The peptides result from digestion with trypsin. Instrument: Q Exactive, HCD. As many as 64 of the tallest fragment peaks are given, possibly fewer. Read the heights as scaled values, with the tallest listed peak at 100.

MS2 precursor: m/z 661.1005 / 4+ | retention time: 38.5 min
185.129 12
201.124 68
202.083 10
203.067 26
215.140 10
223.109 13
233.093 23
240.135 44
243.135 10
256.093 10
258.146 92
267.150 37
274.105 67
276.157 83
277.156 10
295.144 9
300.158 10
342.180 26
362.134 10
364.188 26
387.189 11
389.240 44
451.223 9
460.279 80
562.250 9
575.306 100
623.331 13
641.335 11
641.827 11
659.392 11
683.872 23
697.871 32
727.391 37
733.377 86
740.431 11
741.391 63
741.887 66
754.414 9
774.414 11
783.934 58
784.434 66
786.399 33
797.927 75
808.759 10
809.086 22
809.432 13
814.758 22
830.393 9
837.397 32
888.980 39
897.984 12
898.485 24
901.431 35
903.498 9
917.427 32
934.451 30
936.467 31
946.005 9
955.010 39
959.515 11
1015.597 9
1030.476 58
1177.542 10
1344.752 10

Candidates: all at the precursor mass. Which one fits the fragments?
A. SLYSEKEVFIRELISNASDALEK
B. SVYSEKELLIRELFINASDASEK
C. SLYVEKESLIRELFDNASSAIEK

It is A, SLYSEKEVFIRELISNASDALEK. b and y ions that find a matching peak: 15 for A, 3 for B and 8 for C.

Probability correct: 0.99
Assignments: 185.13: internal AL, 201.12: b2+, 202.08: internal SN, 203.07: internal SD, 215.14: internal EL-CO, 243.14: internal EL, 256.09: internal ASD-H2O, 258.15: y2-H2O+, 274.11: internal ASD, 276.16: y2+, 277.16: internal LY, 300.16: internal DAL, 364.19: b3+, 387.19: internal EKE, 389.24: y3+, 451.22: b4+, 460.28: y4+, 562.25: b5-H2O+, 575.31: y5+, 733.38: y7+, 741.39: b12++, 741.89: b12++ isotope, 797.93: b13++, 830.39: y8-NH3+, 837.40: b7+, 888.98: b15-H2O++, 897.98: b15++, 898.49: b15++ isotope, 917.43: y9-NH3+, 934.45: y9+, 936.47: b8+, 946.01: b16-H2O++, 955.01: b16++